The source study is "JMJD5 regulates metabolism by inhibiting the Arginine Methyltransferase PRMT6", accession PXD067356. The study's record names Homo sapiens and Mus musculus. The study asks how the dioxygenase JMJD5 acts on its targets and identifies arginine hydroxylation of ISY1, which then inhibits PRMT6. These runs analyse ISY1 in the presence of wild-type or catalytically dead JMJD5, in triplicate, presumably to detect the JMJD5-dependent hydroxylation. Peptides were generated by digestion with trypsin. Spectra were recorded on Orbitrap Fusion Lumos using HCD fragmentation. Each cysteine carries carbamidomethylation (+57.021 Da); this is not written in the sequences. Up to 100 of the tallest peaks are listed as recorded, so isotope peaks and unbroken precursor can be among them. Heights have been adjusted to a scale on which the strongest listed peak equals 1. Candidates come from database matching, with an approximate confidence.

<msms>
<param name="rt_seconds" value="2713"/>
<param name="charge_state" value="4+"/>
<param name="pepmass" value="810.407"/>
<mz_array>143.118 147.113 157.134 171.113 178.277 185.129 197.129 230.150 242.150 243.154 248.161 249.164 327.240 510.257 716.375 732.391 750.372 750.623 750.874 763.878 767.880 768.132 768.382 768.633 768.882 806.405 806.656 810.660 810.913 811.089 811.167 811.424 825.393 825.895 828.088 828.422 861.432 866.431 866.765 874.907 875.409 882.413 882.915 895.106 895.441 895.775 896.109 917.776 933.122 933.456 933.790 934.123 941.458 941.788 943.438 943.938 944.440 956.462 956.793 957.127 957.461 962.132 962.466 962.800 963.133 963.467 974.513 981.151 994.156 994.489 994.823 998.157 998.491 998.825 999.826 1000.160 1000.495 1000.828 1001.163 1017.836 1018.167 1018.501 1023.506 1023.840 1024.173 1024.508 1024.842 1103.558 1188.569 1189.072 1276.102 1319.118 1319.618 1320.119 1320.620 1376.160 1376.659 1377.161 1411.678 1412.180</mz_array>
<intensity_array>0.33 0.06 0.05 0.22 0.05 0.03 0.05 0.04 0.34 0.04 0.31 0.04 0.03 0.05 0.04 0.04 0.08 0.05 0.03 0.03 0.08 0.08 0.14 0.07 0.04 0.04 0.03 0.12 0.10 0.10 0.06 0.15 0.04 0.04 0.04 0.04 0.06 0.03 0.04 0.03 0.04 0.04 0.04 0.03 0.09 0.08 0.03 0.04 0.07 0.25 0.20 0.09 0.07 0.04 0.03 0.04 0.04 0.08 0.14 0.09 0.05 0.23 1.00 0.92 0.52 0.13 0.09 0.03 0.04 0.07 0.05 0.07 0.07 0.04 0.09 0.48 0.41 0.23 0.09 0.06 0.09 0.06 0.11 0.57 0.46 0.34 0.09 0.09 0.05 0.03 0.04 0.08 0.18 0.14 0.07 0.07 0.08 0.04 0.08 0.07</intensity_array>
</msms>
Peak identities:
- a2, 143.118
- y1, 147.113
- b2, 171.113
- y2-H2O, 230.150
- b3, 242.150
- b3 13C, 243.154
- y2, 248.161
- y2 13C, 249.164
- y4, 510.257
- y26^4, 767.880
- y26^4 13C, 768.132
- y26^4 13C2, 768.382
- y26^4 13C3, 768.633
- y14^2, 874.907
- y14^2 13C, 875.409
- y22^3, 895.106
- y22^3 13C, 895.441
- y22^3 13C2, 895.775
- y22^3 13C3, 896.109
- y23^3, 933.122
- y15^2, 943.438
- y15^2 13C, 943.938
- y15^2 13C2, 944.440
- y24^3, 962.132
- y25^3, 999.826
- y26^3, 1023.506
Proposed peptide: GLALSNSDVIRQVHNSFARQQMFEFDTK
Confidence: high, 90%
Calculated mass: 3237.5989 Da; Explained intensity: 22%; Bond coverage: 10 of 27; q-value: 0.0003